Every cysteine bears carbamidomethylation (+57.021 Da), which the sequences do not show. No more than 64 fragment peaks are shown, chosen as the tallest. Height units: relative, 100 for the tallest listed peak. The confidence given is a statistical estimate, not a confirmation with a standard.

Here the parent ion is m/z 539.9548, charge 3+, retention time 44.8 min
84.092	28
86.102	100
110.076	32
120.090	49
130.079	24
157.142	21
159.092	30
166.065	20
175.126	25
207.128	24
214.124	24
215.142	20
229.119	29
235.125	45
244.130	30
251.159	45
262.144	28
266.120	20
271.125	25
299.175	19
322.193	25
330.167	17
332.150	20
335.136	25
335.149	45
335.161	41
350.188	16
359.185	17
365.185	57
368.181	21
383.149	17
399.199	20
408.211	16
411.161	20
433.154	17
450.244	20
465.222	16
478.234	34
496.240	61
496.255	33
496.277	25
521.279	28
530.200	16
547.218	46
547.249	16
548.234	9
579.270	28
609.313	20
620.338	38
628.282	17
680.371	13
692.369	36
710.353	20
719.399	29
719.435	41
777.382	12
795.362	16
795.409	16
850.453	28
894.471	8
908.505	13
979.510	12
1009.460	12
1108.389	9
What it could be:
* LHNMLTLDALPHDK, confident
Mods: none | Molecular formula: C71H116N20O21S | Precursor mass error: +5.0 ppm | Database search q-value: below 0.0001 | Measured neutral mass: 1616.843 Da
Peak assignments:
84.092	28 "n/a"
86.102	100 "n/a"
110.076	32 "n/a"
120.090	49 "n/a"
130.079	24 "n/a"
157.142	21 "n/a"
159.092	30 "n/a"
166.065	20 "n/a"
175.126	25 "n/a"
207.128	24 "n/a"
214.124	24 "n/a"
215.142	20 "n/a"
229.119	29 "n/a"
235.125	45 "n/a"
244.130	30 "y2-18"
251.159	45 "b2"
262.144	28 "y2"
266.120	20 "n/a"
271.125	25 "n/a"
299.175	19 "n/a"
322.193	25 "n/a"
330.167	17 "internal-TLD"
332.150	20 "n/a"
335.136	25 "n/a"
335.149	45 "n/a"
335.161	41 "n/a"
350.188	16 "n/a"
359.185	17 "n/a"
365.185	57 "b3"
368.181	21 "n/a"
383.149	17 "internal-HNM"
399.199	20 "y3"
408.211	16 "n/a"
411.161	20 "n/a"
433.154	17 "n/a"
450.244	20 "n/a"
465.222	16 "n/a"
478.234	34 "b4-18"
496.240	61 "b4"
496.255	33 "y4"
496.277	25 "y9-18^2"
521.279	28 "n/a"
530.200	16 "n/a"
547.218	46 "n/a"
547.249	16 "n/a"
548.234	9 "n/a"
579.270	28 "n/a"
609.313	20 "b5"
620.338	38 "n/a"
628.282	17 "n/a"
680.371	13 "y6"
692.369	36 "b6-18"
710.353	20 "b6"
719.399	29 "n/a"
719.435	41 "n/a"
777.382	12 "y7-18"
795.362	16 "n/a"
795.409	16 "y7"
850.453	28 "n/a"
894.471	8 "n/a"
908.505	13 "y8"
979.510	12 "n/a"
1009.460	12 "n/a"
1108.389	9 "n/a"

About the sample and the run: Conditions of this sample: organism: Helicobacter pylori. The enzyme used for digestion was trypsin.